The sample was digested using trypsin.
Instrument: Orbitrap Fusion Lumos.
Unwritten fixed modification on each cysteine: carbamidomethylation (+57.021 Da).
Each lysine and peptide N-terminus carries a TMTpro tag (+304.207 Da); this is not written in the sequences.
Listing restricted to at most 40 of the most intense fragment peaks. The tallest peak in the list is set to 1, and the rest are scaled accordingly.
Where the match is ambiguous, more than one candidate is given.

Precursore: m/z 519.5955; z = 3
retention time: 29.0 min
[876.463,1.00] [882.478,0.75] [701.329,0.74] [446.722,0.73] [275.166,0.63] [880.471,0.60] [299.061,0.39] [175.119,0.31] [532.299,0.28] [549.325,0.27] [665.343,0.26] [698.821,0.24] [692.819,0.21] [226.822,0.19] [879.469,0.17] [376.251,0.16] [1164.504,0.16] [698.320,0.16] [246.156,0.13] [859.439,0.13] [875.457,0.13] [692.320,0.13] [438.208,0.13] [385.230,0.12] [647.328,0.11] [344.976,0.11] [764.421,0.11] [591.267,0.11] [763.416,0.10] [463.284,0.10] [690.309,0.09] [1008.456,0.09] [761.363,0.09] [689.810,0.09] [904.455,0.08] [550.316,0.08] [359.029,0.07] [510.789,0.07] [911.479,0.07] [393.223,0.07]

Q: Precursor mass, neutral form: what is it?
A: M = (m/z − 1.00728) × 3 = 1555.765 Da.

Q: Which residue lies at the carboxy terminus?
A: Arginine [R].

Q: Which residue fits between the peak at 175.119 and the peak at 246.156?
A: For a gap of 71.037, the match is alanine (A), with residue mass 71.037.

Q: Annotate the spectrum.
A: 175.119 (y1); 246.156 (y2); 275.166 (y4++); 376.251 (b1); 385.230 (y3-NH3); 438.208 (y7-NH3++); 446.722 (y7++); 463.284 (b2); 532.299 (b3-H2O); 549.325 (y4); 550.316 (b3); 591.267 (y10++); 647.328 (b4-H2O); 665.343 (b4); 1008.456 (b7); 1164.504 (y10-NH3)

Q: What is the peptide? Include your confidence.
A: ASSDNNDFRAR, probability 99%

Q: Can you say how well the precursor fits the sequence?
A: From the calculated m/z, 519.5961, an error of -1.1 ppm follows.

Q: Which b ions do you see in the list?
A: b1, b2, b3, b4 and b7.